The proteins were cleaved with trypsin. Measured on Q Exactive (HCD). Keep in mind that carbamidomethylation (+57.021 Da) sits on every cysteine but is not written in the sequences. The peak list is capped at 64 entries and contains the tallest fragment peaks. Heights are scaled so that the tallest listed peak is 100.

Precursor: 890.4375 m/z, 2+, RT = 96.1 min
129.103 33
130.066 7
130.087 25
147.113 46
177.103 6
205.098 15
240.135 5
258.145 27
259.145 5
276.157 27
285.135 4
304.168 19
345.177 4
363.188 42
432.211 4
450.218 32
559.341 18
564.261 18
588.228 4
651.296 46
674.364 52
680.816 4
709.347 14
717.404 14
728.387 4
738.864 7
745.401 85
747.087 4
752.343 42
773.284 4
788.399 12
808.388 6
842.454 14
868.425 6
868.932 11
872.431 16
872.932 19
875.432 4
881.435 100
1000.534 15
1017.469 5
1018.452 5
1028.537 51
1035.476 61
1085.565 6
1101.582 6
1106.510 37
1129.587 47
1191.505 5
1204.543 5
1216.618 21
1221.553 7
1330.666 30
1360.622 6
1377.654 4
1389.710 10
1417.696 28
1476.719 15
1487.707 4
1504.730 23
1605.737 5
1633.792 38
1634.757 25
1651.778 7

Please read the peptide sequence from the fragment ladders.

Precursor at m/z 890.4375 and 2+, hence neutral mass 1778.860 Da.

y series | from C-terminus | start H2O + H+ (19.018):
y1 147.113: +128.095 = K
y2 276.157: +129.044 = E
y3 363.188: +87.031 = S
y4 450.218: +87.030 = S
y5 564.261: +114.043 = N
y6 651.296: +87.035 = S
y7 752.343: +101.047 = T
y9 1035.476: +283.133 = a gap consistent with P + W
y10 1106.510: +71.034 = A
y11 1221.553: +115.043 = D
y12 1377.654: +156.101 = R
y13 1476.719: +99.065 = V
Step from the final y ion to the whole peptide (MH+): 303.15 = a gap consistent with M(+15.99) + R

The b series is read from the N-terminus and starts from a proton (1.007):
b2 205.098: +204.091 = a gap consistent with F + G
b3 304.168: +99.070 = V
b5 559.341: +255.173 = a gap consistent with R + V
b6 674.364: +115.023 = D
b7 745.401: +71.037 = A
b8 842.454: +97.053 = P
b9 1028.537: +186.083 = W
b10 1129.587: +101.050 = T
b11 1216.618: +87.031 = S
b12 1330.666: +114.048 = N
b13 1417.696: +87.030 = S
b14 1504.730: +87.034 = S
b15 1633.792: +129.062 = E
MH+ - H2O - last b ion: 128.07 = K

Sequence with mass gaps: [204.091 Da]VVRDAPWTSNSSEK.

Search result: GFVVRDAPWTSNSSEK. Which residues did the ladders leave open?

- GF: calculated 204.090, observed 204.091
Whole peptide: calculated 1778.859 Da, measured 1778.860.

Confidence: high
Peak annotations: 129.103 y1-H2O, 130.087 y1-NH3, 147.113 y1, 177.103 a2, 205.098 b2, 258.145 y2-H2O, 276.157 y2, 304.168 b3, 345.177 y3-H2O, 363.188 y3, 432.211 y4-H2O, 450.218 y4, 559.341 b5, 564.261 y5, 651.296 y6, 674.364 b6, 680.816 y12-NH3^2+, 709.347 b13^2+, 717.404 a7, 738.864 y13^2+, 745.401 b7, 752.343 y7, 788.399 y14^2+, 808.388 b15-H2O^2+, 842.454 b8, 881.435 parent-H2O^2+, 1017.469 y9-H2O, 1018.452 y9-NH3, 1028.537 b9, 1035.476 y9, 1106.510 y10, 1129.587 b10, 1216.618 b11, 1221.553 y11, 1330.666 b12, 1360.622 y12-NH3, 1377.654 y12, 1417.696 b13, 1476.719 y13, 1487.707 b14-NH3, 1504.730 b14, 1633.792 b15